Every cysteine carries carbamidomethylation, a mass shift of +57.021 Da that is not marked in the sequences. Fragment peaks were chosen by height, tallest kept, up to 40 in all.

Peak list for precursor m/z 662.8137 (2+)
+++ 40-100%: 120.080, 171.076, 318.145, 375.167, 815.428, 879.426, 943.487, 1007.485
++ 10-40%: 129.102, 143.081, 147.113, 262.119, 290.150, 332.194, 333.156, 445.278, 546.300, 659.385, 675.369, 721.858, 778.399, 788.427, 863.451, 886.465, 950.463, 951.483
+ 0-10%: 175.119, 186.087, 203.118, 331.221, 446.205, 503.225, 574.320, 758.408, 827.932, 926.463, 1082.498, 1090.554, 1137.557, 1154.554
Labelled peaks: 120.080 (immonium F); 129.102 (y1-H2O); 143.081 (a2); 147.113 (y1); 171.076 (b2); 186.087 (internal-GQ); 262.119 (internal-GFG); 290.150 (a3); 318.145 (b3); 332.194 (y3); 333.156 (internal-GFGA); 375.167 (b4); 445.278 (y4); 446.205 (b5); 503.225 (b6); 574.320 (y5); 675.369 (y6); 758.408 (y7-CH4SO); 815.428 (y8-CH4SO); 879.426 (y8); 886.465 (y9-CH4SO); 943.487 (y10-CH4SO); 950.463 (y9); 1007.485 (y10); 1090.554 (y11-CH4SO); 1154.554 (y11)
Interpretation: (+26.02)-SGFGAGM(+15.99)TELGQK
ID confidence: very likely, 90%
Monoisotopic mass: 1323.6129 Da | Intensity explained: 80% | Backbone bonds with an ion: 10 of 12 | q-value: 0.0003 | Observed mass: 1323.613 Da | Order not fixed by the main ion series: S1-G2, G11-Q12

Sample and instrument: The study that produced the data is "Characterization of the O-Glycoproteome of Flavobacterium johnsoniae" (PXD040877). The material is from Flavobacterium johnsoniae UW101. Sample details: strain: UW101; extract: SDS-PAGE gel bands, trypsin digest. Protease used: trypsin. Spectra were acquired on Orbitrap Fusion Lumos.